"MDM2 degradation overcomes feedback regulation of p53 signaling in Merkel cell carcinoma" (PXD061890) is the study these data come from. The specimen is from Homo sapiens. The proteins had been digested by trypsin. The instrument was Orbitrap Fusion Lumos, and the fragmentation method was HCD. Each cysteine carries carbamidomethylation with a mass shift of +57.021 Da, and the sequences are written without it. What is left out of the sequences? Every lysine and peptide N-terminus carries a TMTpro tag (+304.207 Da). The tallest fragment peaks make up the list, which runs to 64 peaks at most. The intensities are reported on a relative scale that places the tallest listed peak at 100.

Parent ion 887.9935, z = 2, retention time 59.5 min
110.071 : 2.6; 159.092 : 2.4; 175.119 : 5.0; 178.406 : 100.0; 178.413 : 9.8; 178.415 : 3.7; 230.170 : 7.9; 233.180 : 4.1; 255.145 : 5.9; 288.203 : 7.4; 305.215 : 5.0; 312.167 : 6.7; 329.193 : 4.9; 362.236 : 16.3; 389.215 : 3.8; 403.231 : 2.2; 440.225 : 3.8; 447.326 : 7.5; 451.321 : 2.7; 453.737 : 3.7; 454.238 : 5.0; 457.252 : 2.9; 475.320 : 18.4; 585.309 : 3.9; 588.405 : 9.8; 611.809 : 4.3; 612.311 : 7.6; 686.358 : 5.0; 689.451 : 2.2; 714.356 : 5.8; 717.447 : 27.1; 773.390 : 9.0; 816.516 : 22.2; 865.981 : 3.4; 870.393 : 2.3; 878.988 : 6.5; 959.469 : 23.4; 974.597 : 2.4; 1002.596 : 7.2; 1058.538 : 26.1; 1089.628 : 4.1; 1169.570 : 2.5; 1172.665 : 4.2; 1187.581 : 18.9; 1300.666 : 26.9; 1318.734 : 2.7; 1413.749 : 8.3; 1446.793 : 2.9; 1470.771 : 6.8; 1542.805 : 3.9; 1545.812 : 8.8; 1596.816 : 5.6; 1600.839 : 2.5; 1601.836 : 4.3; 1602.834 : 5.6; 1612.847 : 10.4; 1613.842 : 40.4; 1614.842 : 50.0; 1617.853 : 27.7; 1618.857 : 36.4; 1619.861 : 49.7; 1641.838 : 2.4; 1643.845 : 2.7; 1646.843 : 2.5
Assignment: GILEVWSTQQGPR
Probability: 0.99
Mods: only the fixed ones | Theoretical neutral mass: 1773.9698 Da | Precursor mass error: +1.5 ppm | Explained intensity: 40% | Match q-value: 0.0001 | Precursor neutral mass: 1773.972 Da
Fragment assignments: b4 = 717.45 | y11 = 1300.67 | y9 = 1058.54 | y8 = 959.47 | b5 = 816.52 | y10 = 1187.58 | b2 = 475.32 | b1 = 362.24 | b3 = 588.41 | y7 = 773.39 | y12 = 1413.75 | a2 = 447.33 | b6 = 1002.60 | y3-NH3 = 312.17 | parent-H2O 2+ = 878.99 | y2-NH3 = 255.15 | y6 = 686.36 | y1 = 175.12 | cleaved tag = 305.22 | y3 = 329.19 | b8-H2O = 1172.67 | b7 = 1089.63 | y5 = 585.31 | y4-NH3 = 440.23 | b10 = 1446.79 | y4 = 457.25 | b9 = 1318.73 | y10-H2O = 1169.57 | a6 = 974.60 | imm W = 159.09 | a4 = 689.45